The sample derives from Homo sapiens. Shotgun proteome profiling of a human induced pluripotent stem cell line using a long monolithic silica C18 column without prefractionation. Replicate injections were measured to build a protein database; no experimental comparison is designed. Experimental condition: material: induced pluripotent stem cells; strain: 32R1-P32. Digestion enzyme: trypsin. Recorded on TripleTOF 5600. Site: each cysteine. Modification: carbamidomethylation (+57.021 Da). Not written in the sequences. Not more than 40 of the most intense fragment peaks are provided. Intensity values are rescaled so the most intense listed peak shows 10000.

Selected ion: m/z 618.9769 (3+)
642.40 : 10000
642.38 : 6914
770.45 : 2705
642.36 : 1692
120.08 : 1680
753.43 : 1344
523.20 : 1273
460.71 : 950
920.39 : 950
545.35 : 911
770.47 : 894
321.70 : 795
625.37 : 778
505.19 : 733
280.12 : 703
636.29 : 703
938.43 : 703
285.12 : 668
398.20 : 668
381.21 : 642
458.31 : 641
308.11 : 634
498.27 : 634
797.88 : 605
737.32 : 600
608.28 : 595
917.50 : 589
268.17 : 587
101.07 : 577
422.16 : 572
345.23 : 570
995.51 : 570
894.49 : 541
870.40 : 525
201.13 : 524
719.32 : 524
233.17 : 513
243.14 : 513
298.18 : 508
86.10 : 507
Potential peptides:
* CFNTLTNSFQPSLLGR	99%
Theoretical neutral mass: 1853.9094 Da | Explained intensity: 55% | Protein: Double-stranded RNA-specific adenosine deaminase (ADAR, P55265) | Measured neutral mass: 1853.909 Da | Order not fixed by the main ion series: C1-F2, N3-T4, N7-F9, L14-R16
Ion assignments: y3 (345.23); y4 (458.31); y5 (545.35); y6 (642.40); y6^2 (321.70); y7 (770.45); b2 (308.11); b4 (523.20); b5 (636.29); b6 (737.32); y6-NH3 (625.37); y7-NH3 (753.43); b4-H2O (505.19); b6-H2O (719.32); b8-H2O (920.39); immonium L/I (86.10); immonium Q (101.07); immonium F (120.08)